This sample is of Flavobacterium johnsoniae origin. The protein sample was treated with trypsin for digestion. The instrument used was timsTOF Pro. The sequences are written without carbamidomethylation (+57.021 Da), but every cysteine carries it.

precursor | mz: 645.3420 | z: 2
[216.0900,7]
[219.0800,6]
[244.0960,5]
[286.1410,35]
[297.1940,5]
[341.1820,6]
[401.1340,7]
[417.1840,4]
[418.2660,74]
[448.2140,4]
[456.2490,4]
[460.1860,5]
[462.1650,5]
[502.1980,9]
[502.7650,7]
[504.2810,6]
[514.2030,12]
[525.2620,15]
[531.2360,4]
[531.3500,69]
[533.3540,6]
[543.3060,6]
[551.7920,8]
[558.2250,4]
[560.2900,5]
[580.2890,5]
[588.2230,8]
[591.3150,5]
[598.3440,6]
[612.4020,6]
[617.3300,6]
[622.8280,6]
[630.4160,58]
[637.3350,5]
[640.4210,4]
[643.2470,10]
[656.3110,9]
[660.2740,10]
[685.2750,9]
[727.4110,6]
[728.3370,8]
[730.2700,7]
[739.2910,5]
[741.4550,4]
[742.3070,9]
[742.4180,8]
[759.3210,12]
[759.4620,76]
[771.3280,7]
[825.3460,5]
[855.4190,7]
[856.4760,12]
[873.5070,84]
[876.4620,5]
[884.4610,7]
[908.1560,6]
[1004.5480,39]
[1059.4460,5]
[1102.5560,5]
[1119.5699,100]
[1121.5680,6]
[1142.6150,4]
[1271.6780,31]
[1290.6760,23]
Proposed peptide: GLDMNEVLSLAK
Reliability: confident
Not ruled out: -
PTMs: none
Elemental formula: C55H96N14O19S
Calculated monoisotopic mass: 1288.6697 Da
Mass error: -0.2 ppm
Matched intensity: 65%
Backbone bonds with an ion: 7 of 11
Annotated peaks: b(3) (286.1410), b(4) (417.1840), y(4) (418.2660), internal NEVL (456.2490), b(5)-17 (514.2030), y(5) (531.3500), y(10)^2 (560.2900), y(6)-18 (612.4020), y(6) (630.4160), b(6)-17 (643.2470), b(6) (660.2740), y(7)-18 (741.4550), b(7)-17 (742.3070), y(7) (759.4620), y(8)-17 (856.4760), y(8) (873.5070), y(9) (1004.5480), y(10)-17 (1102.5560), y(10) (1119.5699)